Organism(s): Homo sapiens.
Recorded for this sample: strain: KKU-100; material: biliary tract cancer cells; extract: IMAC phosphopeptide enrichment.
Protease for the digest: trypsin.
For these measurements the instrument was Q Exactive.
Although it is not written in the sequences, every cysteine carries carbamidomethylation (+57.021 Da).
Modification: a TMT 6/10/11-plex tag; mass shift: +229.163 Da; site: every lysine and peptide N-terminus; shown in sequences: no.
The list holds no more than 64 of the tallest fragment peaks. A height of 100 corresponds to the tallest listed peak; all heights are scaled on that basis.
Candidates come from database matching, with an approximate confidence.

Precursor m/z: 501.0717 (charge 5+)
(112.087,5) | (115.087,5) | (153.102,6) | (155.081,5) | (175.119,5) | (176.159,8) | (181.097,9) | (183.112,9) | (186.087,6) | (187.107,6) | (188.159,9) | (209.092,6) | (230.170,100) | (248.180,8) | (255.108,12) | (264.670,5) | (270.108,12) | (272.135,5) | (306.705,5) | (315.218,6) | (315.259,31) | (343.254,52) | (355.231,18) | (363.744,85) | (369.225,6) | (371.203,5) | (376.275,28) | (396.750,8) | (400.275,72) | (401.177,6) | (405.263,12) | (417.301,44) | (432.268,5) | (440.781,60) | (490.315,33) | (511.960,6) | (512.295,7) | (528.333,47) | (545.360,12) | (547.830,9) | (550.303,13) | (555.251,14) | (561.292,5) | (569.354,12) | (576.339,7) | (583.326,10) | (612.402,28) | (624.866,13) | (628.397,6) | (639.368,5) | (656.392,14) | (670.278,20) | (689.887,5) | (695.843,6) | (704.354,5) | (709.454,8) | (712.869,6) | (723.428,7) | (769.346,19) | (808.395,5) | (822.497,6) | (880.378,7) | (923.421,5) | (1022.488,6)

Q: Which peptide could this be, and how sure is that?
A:
  IGQQVDREPGDVAT(+79.97)PPRK (confidence 99%)

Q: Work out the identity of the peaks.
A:
376.275 y(1)
315.218 y(3)^2
363.744 y(4)^2
343.254 b(1)
400.275 b(2)
528.333 b(3)
656.392 b(4)
712.869 b(11)^2
612.402 y(3)-17
306.705 y(3)-17^2
709.454 y(4)-17
355.231 y(4)-17^2
405.263 y(5)-98^2
440.781 y(6)-98^2
490.315 y(7)-98^2
547.830 y(8)-98^2
576.339 y(9)-98^2
624.866 y(10)-98^2
639.368 b(4)-17
704.354 b(11)-17^2
315.259 a(1)
628.397 a(4)
155.081 int PG
186.087 int GQ
270.108 int PGD
272.135 int DR
371.203 int VDR
401.177 int DRE
112.087 imm. R-17
230.170 tag ion

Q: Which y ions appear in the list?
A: y1, y3 and y4.

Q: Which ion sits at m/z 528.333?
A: At m/z 528.333: b(3), corresponding to the first 3 residues (IGQ), charge 1+.

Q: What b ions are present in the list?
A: b1, b2, b3, b4 and b11.

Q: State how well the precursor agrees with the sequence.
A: Referenced to the computed m/z of 501.0714, the error is +0.7 ppm.